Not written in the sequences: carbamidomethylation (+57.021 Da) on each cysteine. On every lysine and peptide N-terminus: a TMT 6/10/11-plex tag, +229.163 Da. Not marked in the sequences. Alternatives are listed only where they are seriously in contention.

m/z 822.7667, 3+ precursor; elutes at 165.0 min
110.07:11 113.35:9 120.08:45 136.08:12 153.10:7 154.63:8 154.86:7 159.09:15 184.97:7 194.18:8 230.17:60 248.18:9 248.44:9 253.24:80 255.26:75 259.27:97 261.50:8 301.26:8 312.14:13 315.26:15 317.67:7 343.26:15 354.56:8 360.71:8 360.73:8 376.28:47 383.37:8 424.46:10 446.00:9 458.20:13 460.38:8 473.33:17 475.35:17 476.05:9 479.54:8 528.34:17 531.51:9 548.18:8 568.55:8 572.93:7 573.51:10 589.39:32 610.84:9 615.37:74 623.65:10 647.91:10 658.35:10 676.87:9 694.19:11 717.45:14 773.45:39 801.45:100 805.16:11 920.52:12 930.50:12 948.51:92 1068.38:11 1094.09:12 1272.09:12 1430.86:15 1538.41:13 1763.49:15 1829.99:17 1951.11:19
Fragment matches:
376.28: y1 +K
475.35: y2 +V
589.39: y3 +N
717.45: y4 +Q
343.26: b1 +L
528.34: b3 +AN
615.37: b4 +S
801.45: b5 +W
948.51: b6 +F
930.50: b6-H2O
315.26: a1
773.45: a5
920.52: a6
458.20: int SQQN
120.08: F immonium
159.09: W immonium
230.17: intact tag
Best hit: LANSWFPMTAGESQQNVK (confidence 99%)
Formula: C104[13C]8H174N26[15N]2O32S
Mass error: +0.2 ppm
Matched intensity: 47%
Bonds covered: 9 of 17
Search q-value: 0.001
Order taken from the database: A2-N3, P7-Q14

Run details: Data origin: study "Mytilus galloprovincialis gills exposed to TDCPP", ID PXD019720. The sample was prepared from Mytilus galloprovincialis. Gill proteins extracted in urea/thiourea/CHAPS, pooled (4 gills), acetone-precipitated, reduced, alkylated, trypsin-digested, TMT6plex-labelled, high-pH reversed-phase fractionated (8 fractions); nanoLC-MS/MS on an LTQ Orbitrap Elite. Experimental condition: run type: fraction series; material: gills; mixed conditions: control, solvent control (acetone) and TDCPP 10 µg/L at 7 and 28 days; extract: high pH reversed-phase peptide fraction; fraction: fraction 7. Enzyme used for proteolysis: trypsin. Run on LTQ Orbitrap Elite.